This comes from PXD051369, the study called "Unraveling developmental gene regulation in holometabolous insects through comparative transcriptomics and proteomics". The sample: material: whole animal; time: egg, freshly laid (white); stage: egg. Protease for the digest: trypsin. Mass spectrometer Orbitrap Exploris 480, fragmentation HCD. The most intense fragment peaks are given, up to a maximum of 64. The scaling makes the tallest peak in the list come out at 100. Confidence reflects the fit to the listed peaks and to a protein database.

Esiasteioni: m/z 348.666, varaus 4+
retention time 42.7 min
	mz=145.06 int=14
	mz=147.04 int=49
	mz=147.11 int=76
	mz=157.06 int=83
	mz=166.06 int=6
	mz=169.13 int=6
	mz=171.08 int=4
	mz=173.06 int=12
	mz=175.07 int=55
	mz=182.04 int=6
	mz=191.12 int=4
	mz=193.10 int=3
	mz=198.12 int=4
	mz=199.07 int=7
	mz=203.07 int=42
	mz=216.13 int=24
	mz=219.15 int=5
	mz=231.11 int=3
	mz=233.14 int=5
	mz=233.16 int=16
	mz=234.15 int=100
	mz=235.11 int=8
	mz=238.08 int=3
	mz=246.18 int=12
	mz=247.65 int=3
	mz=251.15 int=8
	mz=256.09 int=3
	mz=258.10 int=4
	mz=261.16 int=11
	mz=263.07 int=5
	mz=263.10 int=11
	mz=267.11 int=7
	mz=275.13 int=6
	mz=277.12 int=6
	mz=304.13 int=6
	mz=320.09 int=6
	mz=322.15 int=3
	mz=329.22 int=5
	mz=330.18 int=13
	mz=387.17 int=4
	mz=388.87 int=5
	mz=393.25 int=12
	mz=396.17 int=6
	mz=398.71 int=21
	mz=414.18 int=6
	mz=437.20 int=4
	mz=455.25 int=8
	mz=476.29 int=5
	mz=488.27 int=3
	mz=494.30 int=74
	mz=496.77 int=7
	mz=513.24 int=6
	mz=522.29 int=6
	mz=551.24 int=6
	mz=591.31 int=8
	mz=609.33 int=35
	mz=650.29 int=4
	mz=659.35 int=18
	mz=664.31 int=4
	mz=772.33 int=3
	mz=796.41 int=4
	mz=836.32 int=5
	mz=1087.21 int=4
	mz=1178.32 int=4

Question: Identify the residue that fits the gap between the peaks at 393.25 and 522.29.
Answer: For a gap of 129.04, the match is glutamate (E), with residue mass 129.04.

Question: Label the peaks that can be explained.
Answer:
y1: 147.11
y2: 246.18
y3: 393.25
y4: 522.29
y5: 659.35
y5++: 330.18
y6: 796.41
y6++: 398.71
y7++: 455.25
a2: 193.10

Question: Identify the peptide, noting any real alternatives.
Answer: YGDM[Oxidation]LHHEFVK (99%)

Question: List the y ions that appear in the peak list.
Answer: y1, y2, y3, y4, y5, y6 and y7.

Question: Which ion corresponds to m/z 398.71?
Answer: The peak at m/z 398.71 comes from y6++, that is, the last 6 residues (HHEFVK), charge 2+.